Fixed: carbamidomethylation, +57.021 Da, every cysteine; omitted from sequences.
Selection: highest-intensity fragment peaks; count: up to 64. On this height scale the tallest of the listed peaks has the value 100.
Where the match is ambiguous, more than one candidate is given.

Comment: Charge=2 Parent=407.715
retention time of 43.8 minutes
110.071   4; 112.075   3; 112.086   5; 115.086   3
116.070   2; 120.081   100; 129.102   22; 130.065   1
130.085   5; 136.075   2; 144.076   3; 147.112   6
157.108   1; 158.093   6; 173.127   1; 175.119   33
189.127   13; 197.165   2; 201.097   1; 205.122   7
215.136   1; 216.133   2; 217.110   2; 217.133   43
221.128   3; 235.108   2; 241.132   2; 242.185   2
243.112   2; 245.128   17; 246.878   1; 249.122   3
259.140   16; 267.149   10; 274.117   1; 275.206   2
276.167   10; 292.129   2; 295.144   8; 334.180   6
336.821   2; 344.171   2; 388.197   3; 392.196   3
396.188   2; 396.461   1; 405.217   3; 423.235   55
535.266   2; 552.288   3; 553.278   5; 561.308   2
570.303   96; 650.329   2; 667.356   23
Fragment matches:
- 175.119: y1 +R
- 276.167: y2 +T
- 423.235: y3 +F
- 570.303: y4 +F
- 667.356: y5 +P
- 334.180: y5^2
- 245.128: b2 +FP
- 392.196: b3 +F
- 157.108: y1-H2O
- 158.093: y1-NH3
- 259.140: y2-NH3
- 552.288: y4-H2O
- 553.278: y4-NH3
- 650.329: y5-NH3
- 217.133: a2
- 221.128: int FT-CO
- 249.122: int FT
- 267.149: int FF-CO
- 295.144: int FF
- 396.188: int FFT
- 112.086: Imm-R-NH3
- 120.081: Imm-F
Likeliest peptide: FPFFTR (prob. 98%)
Formula: C42H55N9O8
Backbone bonds with an ion: 5 of 5
Order taken from the database: none

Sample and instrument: Sample details: run type: standard. The method of fragmentation was HCD. No biological sample was used; the peptides were synthesised.